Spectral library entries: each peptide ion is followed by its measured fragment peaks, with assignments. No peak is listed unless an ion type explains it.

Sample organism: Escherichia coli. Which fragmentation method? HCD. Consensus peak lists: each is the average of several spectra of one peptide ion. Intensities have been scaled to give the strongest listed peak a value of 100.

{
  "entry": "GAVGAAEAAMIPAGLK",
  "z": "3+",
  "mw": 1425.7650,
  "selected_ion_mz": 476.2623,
  "peak_list": [[101.071, 18, "a2+"], [102.055, 7, "immonium E"], [104.053, 21, "immonium M"], [129.066, 14, "b2+"], [129.102, 15, "y1-H2O+"], [130.086, 9, "y1-NH3+"], [147.113, 19, "y1+"], [200.103, 10, "int GAA"], [226.118, 21, "int PAG"], [242.149, 2, "int AGL"], [243.158, 5, "y5++"], [260.197, 5, "y2+"], [274.121, 2, "int AAM"], [317.218, 13, "y3+"], [328.198, 2, "a5+"], [329.146, 7, "int GAAE"], [356.192, 3, "b5+"], [388.255, 10, "y4+"], [399.235, 2, "a6+"], [427.230, 4, "b6+"], [485.308, 100, "y5+"], [538.261, 3, "b7-H2O+"], [556.271, 4, "b7+"], [598.392, 20, "y6+"], [609.300, 3, "b8-H2O+"], [627.310, 6, "b8+"], [680.336, 3, "b9-H2O+"], [698.346, 7, "b9+"], [729.432, 16, "y7+"], [800.470, 10, "y8+"], [871.506, 7, "y9+"]]
}
Confidence in the match: very high, 99%